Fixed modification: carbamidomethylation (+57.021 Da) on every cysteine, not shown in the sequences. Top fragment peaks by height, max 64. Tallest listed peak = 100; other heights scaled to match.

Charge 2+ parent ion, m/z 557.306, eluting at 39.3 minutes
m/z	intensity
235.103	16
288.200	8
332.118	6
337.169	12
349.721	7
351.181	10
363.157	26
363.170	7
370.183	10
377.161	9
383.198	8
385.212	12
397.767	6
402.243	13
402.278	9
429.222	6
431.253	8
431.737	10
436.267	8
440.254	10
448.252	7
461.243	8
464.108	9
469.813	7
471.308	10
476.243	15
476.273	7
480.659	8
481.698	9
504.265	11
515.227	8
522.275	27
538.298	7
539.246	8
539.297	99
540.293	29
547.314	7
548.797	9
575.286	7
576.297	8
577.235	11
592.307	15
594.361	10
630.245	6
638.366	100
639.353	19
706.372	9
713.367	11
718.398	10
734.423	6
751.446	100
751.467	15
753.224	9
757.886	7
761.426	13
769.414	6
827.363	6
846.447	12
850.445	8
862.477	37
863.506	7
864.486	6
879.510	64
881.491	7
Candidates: {"AYQLVHNIR": 0.99}
PTMs: none; Theoretical neutral mass: 1112.6091 Da; Matched intensity: 46%; Backbone bonds with an ion: 6 of 8; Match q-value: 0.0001; Termini: one end was not made by the enzyme
Explained peaks:
- 638.366: y5
- 539.297: y4
- 879.510: y7
- 862.477: y7-17
- 522.275: y4-17
- 235.103: b2
- 751.467: y6
- 476.243: b4
- 402.243: y3
- 385.212: y3-17
- 440.254: y7^2+
- 431.737: y7-17^2+
- 548.797: precursor-17^2+
- 461.243: b8-18^2+
- 288.200: y2
- 448.252: a4
- 363.170: b3
- 734.423: y6-17

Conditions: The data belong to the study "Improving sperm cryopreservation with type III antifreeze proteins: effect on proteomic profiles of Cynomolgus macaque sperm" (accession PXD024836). Protease used: trypsin. Mass spectrometer: timsTOF Pro.